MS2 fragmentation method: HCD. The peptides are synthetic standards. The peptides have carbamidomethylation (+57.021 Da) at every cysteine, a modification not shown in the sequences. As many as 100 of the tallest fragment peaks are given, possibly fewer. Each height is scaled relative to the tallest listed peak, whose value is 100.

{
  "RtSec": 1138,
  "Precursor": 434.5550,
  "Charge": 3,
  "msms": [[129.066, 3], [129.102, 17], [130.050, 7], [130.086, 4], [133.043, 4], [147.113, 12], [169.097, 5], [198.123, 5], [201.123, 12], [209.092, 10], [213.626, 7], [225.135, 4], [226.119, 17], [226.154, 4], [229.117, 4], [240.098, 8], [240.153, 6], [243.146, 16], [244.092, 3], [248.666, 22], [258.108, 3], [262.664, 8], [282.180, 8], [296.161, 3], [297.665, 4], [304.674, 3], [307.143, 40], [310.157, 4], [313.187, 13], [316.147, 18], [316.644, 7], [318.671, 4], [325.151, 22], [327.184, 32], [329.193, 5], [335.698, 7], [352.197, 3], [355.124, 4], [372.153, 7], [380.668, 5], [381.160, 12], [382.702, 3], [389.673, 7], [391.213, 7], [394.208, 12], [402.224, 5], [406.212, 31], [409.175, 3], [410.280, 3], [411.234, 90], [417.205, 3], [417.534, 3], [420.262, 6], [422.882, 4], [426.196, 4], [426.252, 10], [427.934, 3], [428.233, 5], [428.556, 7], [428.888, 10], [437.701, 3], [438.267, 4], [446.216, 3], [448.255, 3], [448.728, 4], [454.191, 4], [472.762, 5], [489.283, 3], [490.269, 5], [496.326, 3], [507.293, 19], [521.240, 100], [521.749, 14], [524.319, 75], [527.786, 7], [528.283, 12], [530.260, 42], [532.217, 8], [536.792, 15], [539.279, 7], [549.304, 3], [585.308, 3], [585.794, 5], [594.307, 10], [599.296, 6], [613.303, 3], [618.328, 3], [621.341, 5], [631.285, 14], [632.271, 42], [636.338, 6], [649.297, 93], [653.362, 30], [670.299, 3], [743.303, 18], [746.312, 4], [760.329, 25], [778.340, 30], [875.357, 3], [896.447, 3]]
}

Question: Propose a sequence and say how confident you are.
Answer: NKPALEQDVCK [0.99]

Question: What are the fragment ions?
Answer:
521.240	y4
649.297	y5
411.234	b4
524.319	b5
632.271	y5-NH3
530.260	y9++
307.143	y2
327.184	b6++
406.212	y3
778.340	y6
653.362	b6
760.329	y6-H2O
325.151	y5++
507.293	b5-NH3
316.147	y5-H2O++
226.119	b2-NH3
129.102	y1-H2O
243.146	b2
521.749	y9-NH3++
631.285	y5-H2O
394.208	b4-NH3
381.160	y6-NH3++
147.113	y1
594.307	y10++
428.888	precursor-H2O+++ isotope
282.180	internal-PAL
240.098	internal-EQ-H2O
262.664	b5++
539.279	internal-PALEQ
389.673	y6++
391.213	b7++
428.556	precursor-H2O+++
636.338	b6-NH3
169.097	internal-PA
585.794	y10-NH3++
380.668	y6-H2O++
318.671	b6-NH3++
226.154	internal-KP
448.728	b8++
133.043	imm. C(cam)
225.135	b2-H2O
130.086	y1-NH3
585.308	y10-H2O++
258.108	internal-EQ
496.326	a5
896.447	b8
244.092	internal-QD
437.701	y7-NH3++
382.702	b7-NH3++
446.216	y7++

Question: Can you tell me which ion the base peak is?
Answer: The ion at m/z 521.240 is y4, corresponding to the last 4 residues (DVCK), charge 1+.

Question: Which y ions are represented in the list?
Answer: y1, y2, y3, y4, y5, y6, y7, y9 and y10.

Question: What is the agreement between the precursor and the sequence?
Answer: Since the calculated m/z is 434.5555, the error works out to -1.0 ppm.

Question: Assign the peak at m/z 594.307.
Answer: That peak, m/z 594.307, is y10++: the last 10 residues (KPALEQDVCK), charge 2+.